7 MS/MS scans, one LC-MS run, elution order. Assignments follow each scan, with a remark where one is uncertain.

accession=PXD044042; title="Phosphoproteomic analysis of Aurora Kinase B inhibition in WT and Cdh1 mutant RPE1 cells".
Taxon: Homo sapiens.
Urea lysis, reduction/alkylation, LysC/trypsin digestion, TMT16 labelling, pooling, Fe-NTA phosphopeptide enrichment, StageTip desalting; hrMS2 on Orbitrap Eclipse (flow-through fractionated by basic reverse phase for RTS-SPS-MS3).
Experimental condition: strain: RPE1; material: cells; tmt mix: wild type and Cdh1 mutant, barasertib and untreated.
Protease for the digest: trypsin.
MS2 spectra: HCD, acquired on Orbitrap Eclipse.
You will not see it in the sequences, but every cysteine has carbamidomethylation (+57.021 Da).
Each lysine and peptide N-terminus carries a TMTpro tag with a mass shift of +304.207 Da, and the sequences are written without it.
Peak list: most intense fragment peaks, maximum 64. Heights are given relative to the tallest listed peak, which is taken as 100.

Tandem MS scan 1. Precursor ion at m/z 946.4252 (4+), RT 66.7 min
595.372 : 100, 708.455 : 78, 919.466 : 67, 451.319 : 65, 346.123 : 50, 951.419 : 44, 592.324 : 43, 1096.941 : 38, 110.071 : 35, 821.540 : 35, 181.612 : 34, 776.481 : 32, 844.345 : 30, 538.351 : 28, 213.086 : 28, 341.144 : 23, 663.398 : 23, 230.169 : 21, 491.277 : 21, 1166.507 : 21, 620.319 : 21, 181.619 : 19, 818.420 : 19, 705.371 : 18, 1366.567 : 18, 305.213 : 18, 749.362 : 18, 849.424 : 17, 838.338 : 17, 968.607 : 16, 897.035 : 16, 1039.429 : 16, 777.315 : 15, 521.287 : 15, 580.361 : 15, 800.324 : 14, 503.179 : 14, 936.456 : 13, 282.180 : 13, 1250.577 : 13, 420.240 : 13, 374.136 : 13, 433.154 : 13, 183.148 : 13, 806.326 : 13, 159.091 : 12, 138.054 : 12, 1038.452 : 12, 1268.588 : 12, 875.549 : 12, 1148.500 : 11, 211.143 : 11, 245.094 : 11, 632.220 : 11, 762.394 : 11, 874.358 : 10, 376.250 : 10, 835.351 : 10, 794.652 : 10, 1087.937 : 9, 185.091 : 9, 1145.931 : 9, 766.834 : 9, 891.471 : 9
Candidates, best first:
1) ADEESDSQMS[Phospho]PSHSSTDDHSNWFIIGSK: 0.75
2) ADEESDSQMSPS[Phospho]HSSTDDHSNWFIIGSK: 0.05
3) ADEESDSQMSPSHS[Phospho]STDDHSNWFIIGSK: 0.05
4) ADEESDSQMSPSHSS[Phospho]TDDHSNWFIIGSK: 0.05
The peaks do not settle the modification site.
Observed mass: 3781.672 Da
Peaks accounted for, taking the likeliest candidate: 595.37 is y3, 708.46 is y4, 451.32 is y1, 346.12 is internal EES, 951.42 is b6, 592.32 is a3, 1096.94 is b18-H3PO4 2+, 110.07 is immonium H, 821.54 is y5, 538.35 is y2, 491.28 is b2, 1166.51 is b8, 620.32 is b3, 1366.57 is b10-H3PO4, 305.21 is whole tag, 749.36 is b4, 968.61 is y6, 1039.43 is b17-H3PO4 2+, 159.09 is immonium W, 1038.45 is b7, 1148.50 is b8-H2O, 376.25 is b1, 185.09 is internal PS, 1145.93 is b18 2+

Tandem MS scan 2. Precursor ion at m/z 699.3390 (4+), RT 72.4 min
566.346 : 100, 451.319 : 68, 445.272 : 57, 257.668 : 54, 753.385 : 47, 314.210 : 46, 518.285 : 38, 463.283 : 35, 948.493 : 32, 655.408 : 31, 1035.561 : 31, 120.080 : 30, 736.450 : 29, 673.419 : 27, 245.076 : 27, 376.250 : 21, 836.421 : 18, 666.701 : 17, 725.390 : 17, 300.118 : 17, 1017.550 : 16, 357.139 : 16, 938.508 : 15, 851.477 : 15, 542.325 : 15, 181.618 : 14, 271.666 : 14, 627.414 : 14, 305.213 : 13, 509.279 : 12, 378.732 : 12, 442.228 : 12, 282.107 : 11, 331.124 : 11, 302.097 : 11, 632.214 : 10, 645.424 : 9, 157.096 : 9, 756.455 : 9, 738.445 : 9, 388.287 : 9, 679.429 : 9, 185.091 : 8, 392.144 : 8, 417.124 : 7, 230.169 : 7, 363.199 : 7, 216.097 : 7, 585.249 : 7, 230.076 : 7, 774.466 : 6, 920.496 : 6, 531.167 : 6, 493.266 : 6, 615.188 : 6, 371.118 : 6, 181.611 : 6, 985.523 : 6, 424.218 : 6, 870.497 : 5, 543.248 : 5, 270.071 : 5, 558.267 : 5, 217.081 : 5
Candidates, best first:
1) AS[Phospho]PITNDGEDEFVPSDGLDK: 0.99
Chemical formula: C105[13C]14H187N24[15N]4O46P | Backbone bonds with an ion: 10 of 19 | Observed mass: 2793.327 Da
Peaks accounted for: 566.35 is y2, 451.32 is y1, 445.27 is b2-H3PO4, 753.39 is b4, 518.29 is y7 2+, 655.41 is b4-H3PO4, 1035.56 is y7, 120.08 is immonium F, 736.45 is y4, 245.08 is internal ED, 376.25 is b1, 836.42 is b5-H2O, 725.39 is a4, 300.12 is internal PSD, 1017.55 is y7-H2O, 357.14 is internal PSDG, 938.51 is y6, 851.48 is y5, 542.33 is b3-H3PO4, 305.21 is whole tag, 509.28 is y7-H2O 2+, 282.11 is internal PSD-H2O, 331.12 is internal TND, 302.10 is internal DGE, 157.10 is internal PS-CO, 756.46 is b5-H3PO4, 679.43 is y3, 185.09 is internal PS, 392.14 is internal DEF, 417.12 is internal DGED, 216.10 is internal TN, 585.25 is internal PSDGLD, 230.08 is internal ND, 920.50 is y6-H2O, 985.52 is b7-H3PO4, 870.50 is b6-H3PO4, 543.25 is b2, 217.08 is internal ED-CO

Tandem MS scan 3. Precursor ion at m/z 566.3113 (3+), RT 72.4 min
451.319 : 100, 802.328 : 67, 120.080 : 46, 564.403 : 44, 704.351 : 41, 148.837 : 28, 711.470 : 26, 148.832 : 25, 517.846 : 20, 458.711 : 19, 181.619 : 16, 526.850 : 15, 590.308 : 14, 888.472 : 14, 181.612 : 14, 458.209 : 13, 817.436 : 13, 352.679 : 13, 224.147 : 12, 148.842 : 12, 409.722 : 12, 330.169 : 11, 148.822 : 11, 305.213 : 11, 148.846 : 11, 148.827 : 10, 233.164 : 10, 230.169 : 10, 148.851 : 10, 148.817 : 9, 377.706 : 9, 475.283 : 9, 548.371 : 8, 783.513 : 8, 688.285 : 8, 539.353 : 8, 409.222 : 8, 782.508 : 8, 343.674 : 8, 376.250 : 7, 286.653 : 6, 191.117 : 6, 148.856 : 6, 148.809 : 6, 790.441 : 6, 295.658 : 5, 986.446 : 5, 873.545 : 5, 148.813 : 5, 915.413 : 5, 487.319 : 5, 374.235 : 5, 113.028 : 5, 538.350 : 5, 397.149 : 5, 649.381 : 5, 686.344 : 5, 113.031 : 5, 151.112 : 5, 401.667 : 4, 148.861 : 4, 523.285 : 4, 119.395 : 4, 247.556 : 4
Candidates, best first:
1) S[Phospho]TDNLAFLK: 0.80
2) ST[Phospho]DNLAFLK: 0.15
The peaks do not settle the modification site.
Observed mass: 1695.912 Da
Peaks accounted for, taking the likeliest candidate: 451.32 is y1, 802.33 is b4, 120.08 is immonium F, 564.40 is y2, 704.35 is b4-H3PO4, 711.47 is y3, 590.31 is b3-H3PO4, 888.47 is b6-H3PO4, 817.44 is b5-H3PO4, 305.21 is whole tag, 475.28 is b2-H3PO4, 688.29 is b3, 782.51 is y4, 986.45 is b6, 915.41 is b5

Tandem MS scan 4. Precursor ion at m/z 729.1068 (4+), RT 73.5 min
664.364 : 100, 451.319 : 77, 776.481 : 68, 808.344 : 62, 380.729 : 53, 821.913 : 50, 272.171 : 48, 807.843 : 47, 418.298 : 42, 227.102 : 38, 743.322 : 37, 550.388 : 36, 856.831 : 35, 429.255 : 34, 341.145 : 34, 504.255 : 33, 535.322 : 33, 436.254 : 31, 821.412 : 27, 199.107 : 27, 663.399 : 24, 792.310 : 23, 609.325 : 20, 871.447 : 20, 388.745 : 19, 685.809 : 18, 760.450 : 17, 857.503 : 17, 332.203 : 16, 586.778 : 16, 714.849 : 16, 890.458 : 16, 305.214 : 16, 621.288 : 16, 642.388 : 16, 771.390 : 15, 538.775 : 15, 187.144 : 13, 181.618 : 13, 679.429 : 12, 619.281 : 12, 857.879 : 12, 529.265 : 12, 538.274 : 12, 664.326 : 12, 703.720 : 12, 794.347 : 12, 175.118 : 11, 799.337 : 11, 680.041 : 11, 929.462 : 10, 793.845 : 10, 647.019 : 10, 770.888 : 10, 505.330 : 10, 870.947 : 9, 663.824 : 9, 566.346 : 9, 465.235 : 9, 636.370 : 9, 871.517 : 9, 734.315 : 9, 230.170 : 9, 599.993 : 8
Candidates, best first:
1) MVEPENAVTITPLRPEDDYS[Phospho]PR: 0.99
Chemical formula: C117[13C]7H199N30[15N]2O44PS | Backbone bonds with an ion: 6 of 21 | Observed mass: 2912.398 Da
Peaks accounted for: 664.36 is b3, 821.91 is y14-H3PO4 2+ M+1, 272.17 is y2, 341.15 is internal PEN, 504.26 is y4-H3PO4, 535.32 is b2, 436.25 is b1, 821.41 is y14-H3PO4 2+, 890.46 is b5, 305.21 is whole tag, 771.39 is y13-H3PO4 2+ M+1, 619.28 is y5-H3PO4, 664.33 is y11-H3PO4 2+ M+1, 175.12 is y1, 770.89 is y13-H3PO4 2+, 870.95 is y15-H3PO4 2+, 663.82 is y11-H3PO4 2+, 636.37 is a3, 734.32 is y6-H3PO4

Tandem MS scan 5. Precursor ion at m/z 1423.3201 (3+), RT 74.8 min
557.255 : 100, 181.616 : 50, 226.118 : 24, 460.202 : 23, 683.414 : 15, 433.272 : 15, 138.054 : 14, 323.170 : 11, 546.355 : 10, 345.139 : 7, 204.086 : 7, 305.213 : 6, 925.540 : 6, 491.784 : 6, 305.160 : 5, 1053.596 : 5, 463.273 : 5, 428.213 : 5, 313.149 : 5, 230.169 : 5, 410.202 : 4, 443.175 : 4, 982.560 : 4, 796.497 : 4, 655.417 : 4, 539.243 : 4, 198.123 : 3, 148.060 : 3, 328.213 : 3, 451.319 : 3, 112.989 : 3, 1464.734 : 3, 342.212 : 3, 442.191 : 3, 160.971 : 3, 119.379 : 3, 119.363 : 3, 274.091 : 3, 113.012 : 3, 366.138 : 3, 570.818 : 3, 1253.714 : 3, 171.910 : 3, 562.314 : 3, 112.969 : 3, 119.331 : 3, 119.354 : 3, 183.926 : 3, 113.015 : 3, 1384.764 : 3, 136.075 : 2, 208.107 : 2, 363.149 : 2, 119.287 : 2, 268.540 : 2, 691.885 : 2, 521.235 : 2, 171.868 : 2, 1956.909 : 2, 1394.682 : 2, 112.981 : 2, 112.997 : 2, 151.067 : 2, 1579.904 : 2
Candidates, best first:
1) QLHLEGASLELSDDDTES[Phospho]KTS[Phospho]DVNETQPPQSE: 0.10
2) QLHLEGASLELS[Phospho]DDDTESKTS[Phospho]DVNETQPPQSE: 0.10
3) QLHLEGASLELS[Phospho]DDDTES[Phospho]KTSDVNETQPPQSE: 0.10
4) QLHLEGASLELSDDDTESKTS[Phospho]DVNET[Phospho]QPPQSE: 0.05
The peaks do not settle the modification site.
Observed mass: 4266.938 Da
Peaks accounted for, taking the likeliest candidate: 557.26 is y5, 226.12 is internal QP, 460.20 is y4, 683.41 is b3, 433.27 is b1, 323.17 is internal QPP, 546.36 is b2, 345.14 is y3-H2O, 305.21 is whole tag, 925.54 is b5, 491.78 is b6 2+, 1053.60 is b7, 463.27 is b5 2+, 313.15 is internal PQS, 410.20 is internal PPQS, 443.18 is y4-NH3, 982.56 is b6, 796.50 is b4, 655.42 is a3, 539.24 is y5-H2O, 198.12 is internal QP-CO, 148.06 is y1, 342.21 is b3 2+, 442.19 is y4-H2O, 570.82 is b8 2+, 1253.71 is b9, 363.15 is y3, 691.89 is b10 2+

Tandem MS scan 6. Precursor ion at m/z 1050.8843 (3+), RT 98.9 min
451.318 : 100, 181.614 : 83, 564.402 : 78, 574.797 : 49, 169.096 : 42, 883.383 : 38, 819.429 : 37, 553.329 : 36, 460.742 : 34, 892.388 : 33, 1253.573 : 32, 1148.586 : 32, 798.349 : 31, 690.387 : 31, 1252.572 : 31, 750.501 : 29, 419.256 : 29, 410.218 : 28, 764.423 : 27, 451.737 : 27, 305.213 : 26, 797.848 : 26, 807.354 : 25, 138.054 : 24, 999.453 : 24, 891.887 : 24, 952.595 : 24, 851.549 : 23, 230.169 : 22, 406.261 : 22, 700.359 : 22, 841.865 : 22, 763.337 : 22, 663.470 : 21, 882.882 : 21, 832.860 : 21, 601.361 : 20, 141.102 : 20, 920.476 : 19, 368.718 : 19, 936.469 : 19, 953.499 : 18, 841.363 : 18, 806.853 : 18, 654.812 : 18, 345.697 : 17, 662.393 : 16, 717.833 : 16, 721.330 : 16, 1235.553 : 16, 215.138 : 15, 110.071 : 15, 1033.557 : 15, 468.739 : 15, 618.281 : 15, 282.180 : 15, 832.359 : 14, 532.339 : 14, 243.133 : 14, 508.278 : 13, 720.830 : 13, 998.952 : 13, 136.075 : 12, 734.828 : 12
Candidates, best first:
1) TFHETLDCCGSSTLTALTTSVLK: 0.99
Chemical formula: C123[13C]14H226N30[15N]4O45S2 | Backbone bonds with an ion: 17 of 22 | Observed mass: 3149.631 Da
Peaks accounted for: 451.32 is y1, 564.40 is y2, 574.80 is b7 2+, 819.43 is b4, 553.33 is b2, 460.74 is b5 2+, 892.39 is b13-H2O 2+ M+1, 1148.59 is b7, 798.35 is b11-H2O 2+ M+1, 690.39 is b3, 750.50 is y4, 410.22 is b4 2+, 451.74 is b5-H2O 2+, 305.21 is whole tag, 797.85 is b11-H2O 2+, 807.35 is b11 2+ M+1, 999.45 is b15-H2O 2+ M+1, 891.89 is b13-H2O 2+, 952.60 is y6, 851.55 is y5, 406.26 is b1, 841.87 is b12-H2O 2+ M+1, 763.34 is b10 2+, 663.47 is y3, 920.48 is b5, 841.36 is b12-H2O 2+, 806.85 is b11 2+, 654.81 is b8 2+, 345.70 is b3 2+, 662.39 is a3, 215.14 is internal TL, 110.07 is immonium H, 1033.56 is b6, 508.28 is b6-H2O 2+, 998.95 is b15-H2O 2+, 734.83 is b9 2+

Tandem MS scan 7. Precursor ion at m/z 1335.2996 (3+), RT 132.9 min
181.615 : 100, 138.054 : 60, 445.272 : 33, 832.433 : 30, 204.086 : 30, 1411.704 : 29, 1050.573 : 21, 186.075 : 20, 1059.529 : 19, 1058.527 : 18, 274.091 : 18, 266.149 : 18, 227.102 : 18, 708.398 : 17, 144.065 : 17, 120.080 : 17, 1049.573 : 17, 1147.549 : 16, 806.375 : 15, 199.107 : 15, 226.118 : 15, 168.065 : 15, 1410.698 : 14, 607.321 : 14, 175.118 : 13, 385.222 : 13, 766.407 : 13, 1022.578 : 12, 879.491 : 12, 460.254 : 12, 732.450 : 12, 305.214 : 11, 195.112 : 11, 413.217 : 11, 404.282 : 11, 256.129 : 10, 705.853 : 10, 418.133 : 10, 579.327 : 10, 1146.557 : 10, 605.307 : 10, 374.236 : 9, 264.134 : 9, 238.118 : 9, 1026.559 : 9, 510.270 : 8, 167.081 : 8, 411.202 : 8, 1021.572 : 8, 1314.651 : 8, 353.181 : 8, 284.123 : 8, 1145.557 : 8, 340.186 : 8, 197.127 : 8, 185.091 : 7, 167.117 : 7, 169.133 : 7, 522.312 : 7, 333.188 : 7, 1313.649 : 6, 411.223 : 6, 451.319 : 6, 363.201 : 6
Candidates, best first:
1) S[Phospho]APPS[Phospho]PPFPPPPAFPELAACTPPASPEPMSALASR: 0.90
Chemical formula: C169[13C]7H270N40[15N]2O56P2S2 | Backbone bonds with an ion: 7 of 34 | Observed mass: 4002.877 Da
Peaks accounted for: 445.27 is b2-H3PO4, 832.43 is y8, 1059.53 is y10 M+1, 1058.53 is y10, 120.08 is immonium F, 1147.55 is b8-H3PO4, 806.38 is b5-H3PO4, 1410.70 is y14, 175.12 is y1, 305.21 is whole tag, 705.85 is y14 2+, 1146.56 is y11 M+1, 1314.65 is y13 M+1, 1145.56 is y11, 333.19 is y3, 1313.65 is y13